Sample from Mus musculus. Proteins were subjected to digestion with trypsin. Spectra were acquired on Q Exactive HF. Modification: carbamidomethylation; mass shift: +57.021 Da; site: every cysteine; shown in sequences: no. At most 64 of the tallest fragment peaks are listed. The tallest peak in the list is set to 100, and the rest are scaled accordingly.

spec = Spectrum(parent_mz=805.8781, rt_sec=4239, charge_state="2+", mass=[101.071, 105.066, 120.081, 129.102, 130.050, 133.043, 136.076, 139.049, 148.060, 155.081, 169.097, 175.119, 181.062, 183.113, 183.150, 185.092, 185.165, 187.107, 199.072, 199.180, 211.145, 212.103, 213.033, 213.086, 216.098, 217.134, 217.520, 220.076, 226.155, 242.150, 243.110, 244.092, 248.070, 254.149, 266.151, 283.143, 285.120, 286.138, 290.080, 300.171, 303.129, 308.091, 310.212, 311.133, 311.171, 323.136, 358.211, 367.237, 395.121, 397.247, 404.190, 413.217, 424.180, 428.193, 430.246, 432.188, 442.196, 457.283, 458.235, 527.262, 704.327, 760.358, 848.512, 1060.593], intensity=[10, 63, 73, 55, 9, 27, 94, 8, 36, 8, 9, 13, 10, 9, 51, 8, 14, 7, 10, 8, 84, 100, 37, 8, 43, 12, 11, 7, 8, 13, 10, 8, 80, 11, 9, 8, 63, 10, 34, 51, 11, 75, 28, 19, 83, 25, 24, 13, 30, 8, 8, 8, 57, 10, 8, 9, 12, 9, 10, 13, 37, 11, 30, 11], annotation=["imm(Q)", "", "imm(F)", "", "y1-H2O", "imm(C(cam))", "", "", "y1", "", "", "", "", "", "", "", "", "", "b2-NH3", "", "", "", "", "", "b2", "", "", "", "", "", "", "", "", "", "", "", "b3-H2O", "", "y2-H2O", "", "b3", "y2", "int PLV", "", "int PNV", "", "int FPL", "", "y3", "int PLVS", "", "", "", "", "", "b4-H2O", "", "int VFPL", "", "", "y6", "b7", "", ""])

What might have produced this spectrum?
SQSFPNVFPLVSCE
Confidence: 99%

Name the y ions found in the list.
y1, y2, y3 and y6.

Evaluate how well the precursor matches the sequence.
The calculated m/z equals 805.8796; accordingly, the error equals -1.9 ppm.